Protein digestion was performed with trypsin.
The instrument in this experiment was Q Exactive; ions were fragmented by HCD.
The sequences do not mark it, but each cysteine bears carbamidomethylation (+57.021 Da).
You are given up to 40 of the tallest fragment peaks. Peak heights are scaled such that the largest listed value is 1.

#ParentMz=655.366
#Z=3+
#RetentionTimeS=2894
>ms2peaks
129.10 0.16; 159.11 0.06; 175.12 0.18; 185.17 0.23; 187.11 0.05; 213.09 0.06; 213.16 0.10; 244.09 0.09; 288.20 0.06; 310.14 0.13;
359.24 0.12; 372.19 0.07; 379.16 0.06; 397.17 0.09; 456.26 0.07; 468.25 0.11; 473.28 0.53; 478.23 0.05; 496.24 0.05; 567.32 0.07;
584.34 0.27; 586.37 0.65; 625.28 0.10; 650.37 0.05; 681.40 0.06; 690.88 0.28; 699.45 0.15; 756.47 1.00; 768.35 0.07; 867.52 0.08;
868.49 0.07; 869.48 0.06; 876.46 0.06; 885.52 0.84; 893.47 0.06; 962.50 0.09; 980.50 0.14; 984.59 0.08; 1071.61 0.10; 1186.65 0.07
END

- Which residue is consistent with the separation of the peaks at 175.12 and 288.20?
  Measured gap 113.08 versus residue mass 113.08: a match to leucine or isoleucine (L/I).

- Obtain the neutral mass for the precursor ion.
  Applying (m/z − 1.00728) × 3 yields 1963.076 Da.

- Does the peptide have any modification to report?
  Yep: deamidation on N8.

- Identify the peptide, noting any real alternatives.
  1. VLKDQPPN(deam)SVEGLLNALR	99%

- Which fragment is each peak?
  int. SV-CO = 159.11, y1 = 175.12, a2 = 185.17, int. SV = 187.11, int. PN(deam) = 213.09, b2 = 213.16, int. DQ = 244.09, y2 = 288.20, int. PPN(deam) = 310.14, y3 = 359.24, int. KDQ = 372.19, int. PPN(deam)S = 397.17, y4-NH3 = 456.26, y4 = 473.28, int. PPN(deam)SV = 496.24, b5-NH3 = 567.32, b5 = 584.34, y5 = 586.37, int. PPN(deam)SVE = 625.28, b6 = 681.40, y13(2+) = 690.88, y6 = 699.45, y7 = 756.47, y8-H2O = 867.52, y8-NH3 = 868.49, y16(2+) = 876.46, y8 = 885.52, b8 = 893.47, b9-H2O = 962.50, b9 = 980.50, y9 = 984.59, y10 = 1071.61, y11 = 1186.65

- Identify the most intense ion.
  The ion y7 accounts for m/z 756.47: the last 7 residues (GLLNALR), charge 1+.

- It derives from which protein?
  CYFIP-related Rac1 interactor B (CYRIB, Q9NUQ9), residues 287 to 304.

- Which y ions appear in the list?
  y1, y2, y3, y4, y5, y6, y7, y8, y9, y10, y11, y13 and y16.

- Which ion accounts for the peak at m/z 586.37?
  Peak at m/z 586.37, assigned y5: the last 5 residues (LNALR), charge 1+.